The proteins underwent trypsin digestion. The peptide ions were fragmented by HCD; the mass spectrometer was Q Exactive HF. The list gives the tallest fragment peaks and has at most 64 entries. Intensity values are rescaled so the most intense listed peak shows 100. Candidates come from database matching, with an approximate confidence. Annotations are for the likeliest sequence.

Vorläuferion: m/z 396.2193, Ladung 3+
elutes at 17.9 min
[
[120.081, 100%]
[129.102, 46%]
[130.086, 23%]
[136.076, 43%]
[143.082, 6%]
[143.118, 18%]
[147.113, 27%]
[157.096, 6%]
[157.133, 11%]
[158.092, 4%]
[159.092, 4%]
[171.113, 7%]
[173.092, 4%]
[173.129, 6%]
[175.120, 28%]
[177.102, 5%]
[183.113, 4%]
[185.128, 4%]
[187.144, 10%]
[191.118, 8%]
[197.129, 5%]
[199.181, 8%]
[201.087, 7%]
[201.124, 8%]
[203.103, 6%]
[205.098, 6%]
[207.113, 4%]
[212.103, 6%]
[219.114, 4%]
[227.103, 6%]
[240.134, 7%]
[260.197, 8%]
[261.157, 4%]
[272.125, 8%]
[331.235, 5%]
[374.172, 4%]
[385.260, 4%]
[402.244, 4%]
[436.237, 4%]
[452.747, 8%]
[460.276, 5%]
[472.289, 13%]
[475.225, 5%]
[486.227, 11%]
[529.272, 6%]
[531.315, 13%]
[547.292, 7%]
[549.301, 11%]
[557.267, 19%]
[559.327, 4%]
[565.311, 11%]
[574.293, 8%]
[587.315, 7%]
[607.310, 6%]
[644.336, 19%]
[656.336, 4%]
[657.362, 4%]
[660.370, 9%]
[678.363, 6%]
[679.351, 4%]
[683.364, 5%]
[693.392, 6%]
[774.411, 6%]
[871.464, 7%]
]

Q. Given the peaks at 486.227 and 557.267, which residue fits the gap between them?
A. The residue matching the gap of 71.040 is alanine (A), residue mass 71.037.

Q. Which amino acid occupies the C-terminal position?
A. Lysine, i.e. K.

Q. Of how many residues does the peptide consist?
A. The peptide is 11 residues long.

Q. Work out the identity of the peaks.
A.
* 147.113 = y1 +K
* 260.197 = y2 +L
* 331.235 = y3 +A
* 460.276 = y4 +E
* 531.315 = y5 +A
* 486.227 = b4
* 557.267 = b5 +A
* 656.336 = b6 +V
* 129.102 = y1-H2O
* 130.086 = y1-NH3
* 529.272 = a5

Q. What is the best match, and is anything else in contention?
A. ERAEAVAEALK
Confidence: 99%

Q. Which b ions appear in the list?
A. b4, b5 and b6.